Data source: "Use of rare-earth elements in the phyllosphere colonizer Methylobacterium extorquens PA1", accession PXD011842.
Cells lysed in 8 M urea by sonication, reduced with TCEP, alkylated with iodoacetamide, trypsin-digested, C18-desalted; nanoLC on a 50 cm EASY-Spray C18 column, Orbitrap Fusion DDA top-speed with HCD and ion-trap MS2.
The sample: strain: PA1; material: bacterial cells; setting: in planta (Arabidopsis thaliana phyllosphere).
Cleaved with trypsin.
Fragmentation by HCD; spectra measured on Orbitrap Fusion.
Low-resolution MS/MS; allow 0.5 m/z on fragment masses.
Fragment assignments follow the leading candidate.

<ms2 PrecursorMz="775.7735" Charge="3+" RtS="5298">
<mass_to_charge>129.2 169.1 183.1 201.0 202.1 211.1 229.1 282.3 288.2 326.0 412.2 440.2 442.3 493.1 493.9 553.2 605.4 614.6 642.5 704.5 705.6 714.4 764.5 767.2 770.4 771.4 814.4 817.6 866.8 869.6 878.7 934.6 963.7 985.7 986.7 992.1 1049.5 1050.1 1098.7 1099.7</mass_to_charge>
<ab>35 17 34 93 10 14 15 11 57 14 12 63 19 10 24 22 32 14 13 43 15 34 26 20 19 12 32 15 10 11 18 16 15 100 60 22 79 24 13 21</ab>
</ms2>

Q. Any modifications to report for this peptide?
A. Negative.

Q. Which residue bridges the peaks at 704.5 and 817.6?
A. The spacing of 113.1 matches leucine or isoleucine (L/I), whose residue mass is 113.1.

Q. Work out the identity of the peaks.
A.
288.2,y2 +LR
605.4,y5 +TTD
704.5,y6 +V
817.6,y7 +I
985.7,y9 +PA
1098.7,y10 +L
714.4,y13²⁺ +SLK
814.4,y15²⁺ +TV
934.6,y17²⁺ +LQ
642.5,y18³⁺ +G
1049.5,y20²⁺ +DG
229.1,b2 +EV
1099.7,b11
614.6,b12²⁺ +K
211.1,b2-H2O
440.2,b5-H2O
705.6,y6 isotope
986.7,y9 isotope

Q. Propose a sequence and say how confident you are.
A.
  EVDGGLQTVSLKLPAIVTTDLR [almost certain]